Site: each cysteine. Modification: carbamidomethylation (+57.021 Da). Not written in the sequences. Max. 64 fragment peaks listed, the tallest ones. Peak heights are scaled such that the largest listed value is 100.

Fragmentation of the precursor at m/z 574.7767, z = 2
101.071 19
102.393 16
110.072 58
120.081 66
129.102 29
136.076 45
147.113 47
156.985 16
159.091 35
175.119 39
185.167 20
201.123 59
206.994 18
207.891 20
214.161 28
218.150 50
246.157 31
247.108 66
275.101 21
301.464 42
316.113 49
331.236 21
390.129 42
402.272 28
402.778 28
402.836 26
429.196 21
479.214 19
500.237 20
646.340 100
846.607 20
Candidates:
  [Gln->pyro-Glu]-QYDIDEALAK | 99%
Modifications: cyclisation to pyroglutamate on the N-terminus
Calculated mass: 1147.5397 Da
Precursor mass error: -0.8 ppm
Backbone bonds with an ion: 7 of 9
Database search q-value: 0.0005
Residues the ladder does not order: Q1-Y2, D5-E6
Fragment matches:
101.071: Q immonium
129.102: y(1)-18
136.076: Y immonium
147.113: y(1)
201.123: y(2)-17
218.150: y(2)
247.108: a(2)
275.101: b(2)
316.113: internal DEA
331.236: y(3)
390.129: b(3)
402.272: y(4)
429.196: internal IDEA
646.340: y(6)

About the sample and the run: Species: Sus scrofa domesticus. Enzyme used for proteolysis: trypsin. Fragmentation was carried out by HCD, with Q Exactive HF as the instrument.